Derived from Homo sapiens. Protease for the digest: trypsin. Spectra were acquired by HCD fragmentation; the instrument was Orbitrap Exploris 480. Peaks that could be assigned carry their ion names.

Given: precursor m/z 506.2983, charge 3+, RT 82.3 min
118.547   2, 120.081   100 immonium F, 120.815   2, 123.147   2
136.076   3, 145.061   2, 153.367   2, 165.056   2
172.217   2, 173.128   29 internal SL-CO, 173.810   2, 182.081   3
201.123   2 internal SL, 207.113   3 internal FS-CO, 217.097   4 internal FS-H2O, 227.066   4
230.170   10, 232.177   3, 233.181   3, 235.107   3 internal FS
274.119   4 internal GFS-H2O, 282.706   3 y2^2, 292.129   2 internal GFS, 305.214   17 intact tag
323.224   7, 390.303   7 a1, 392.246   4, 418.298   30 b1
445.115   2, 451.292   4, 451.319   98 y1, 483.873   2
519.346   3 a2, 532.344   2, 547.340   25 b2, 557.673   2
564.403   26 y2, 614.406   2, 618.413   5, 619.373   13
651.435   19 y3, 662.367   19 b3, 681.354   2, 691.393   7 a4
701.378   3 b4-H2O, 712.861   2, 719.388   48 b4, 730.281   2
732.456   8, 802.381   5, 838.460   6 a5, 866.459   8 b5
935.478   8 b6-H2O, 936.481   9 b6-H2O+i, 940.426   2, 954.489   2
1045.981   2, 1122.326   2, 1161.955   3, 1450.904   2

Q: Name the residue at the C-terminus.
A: K, lysine.

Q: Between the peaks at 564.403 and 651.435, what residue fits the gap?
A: Here the gap is 87.032, a match for serine (S) with its residue mass of 87.032.

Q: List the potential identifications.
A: [+304.2071]-IEDGFSLK[+304.2071]
How sure: 99%

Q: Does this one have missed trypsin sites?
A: None.

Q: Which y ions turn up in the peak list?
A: y1, y2 and y3.

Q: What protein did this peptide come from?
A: Antithrombin-III (SERPINC1, P01008), residues 357 to 364.

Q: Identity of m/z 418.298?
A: That peak, m/z 418.298, is b1: the first residue (I), charge 1+.